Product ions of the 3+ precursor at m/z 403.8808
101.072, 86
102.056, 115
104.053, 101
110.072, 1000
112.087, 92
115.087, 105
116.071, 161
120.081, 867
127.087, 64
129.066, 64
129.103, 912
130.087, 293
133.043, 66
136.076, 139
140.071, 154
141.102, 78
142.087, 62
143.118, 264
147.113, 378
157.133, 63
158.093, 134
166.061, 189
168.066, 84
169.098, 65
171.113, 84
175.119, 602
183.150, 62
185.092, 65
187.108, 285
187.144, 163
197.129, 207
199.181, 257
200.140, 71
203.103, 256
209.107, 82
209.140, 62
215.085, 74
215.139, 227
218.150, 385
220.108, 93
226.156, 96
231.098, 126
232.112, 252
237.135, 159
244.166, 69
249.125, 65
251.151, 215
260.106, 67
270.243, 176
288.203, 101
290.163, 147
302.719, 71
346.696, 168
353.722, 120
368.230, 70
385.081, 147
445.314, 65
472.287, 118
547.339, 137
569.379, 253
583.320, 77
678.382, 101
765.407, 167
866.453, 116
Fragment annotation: 147.113 = y1, 244.166 = y2, 547.339 = y4, 678.382 = y5, 765.407 = y6, 866.453 = y7, 231.098 = b2, 129.103 = y1-H2O, 130.087 = y1-NH3, 226.156 = y2-H2O, 203.103 = a2, 102.056 = Imm-E, 104.053 = Imm-M, 112.087 = Imm-R-NH3, 120.081 = Imm-F
Leading candidate: TEITSMFRPK, confident
PTMs: none
Chemical formula: C53H88N14O16S
Intensity explained: 33%
Cleavages seen: 7 of 9
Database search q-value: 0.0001
Source protein: Ergothioneine biosynthesis protein 1 (egt-1, Q7RX33)
Residues whose order the peaks leave open: T1-E2, F7-R8

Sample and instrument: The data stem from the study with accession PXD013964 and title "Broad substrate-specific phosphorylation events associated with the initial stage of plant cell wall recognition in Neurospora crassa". Sample: Neurospora crassa. Digestion was done with trypsin. The mass spectrometer was Q Exactive.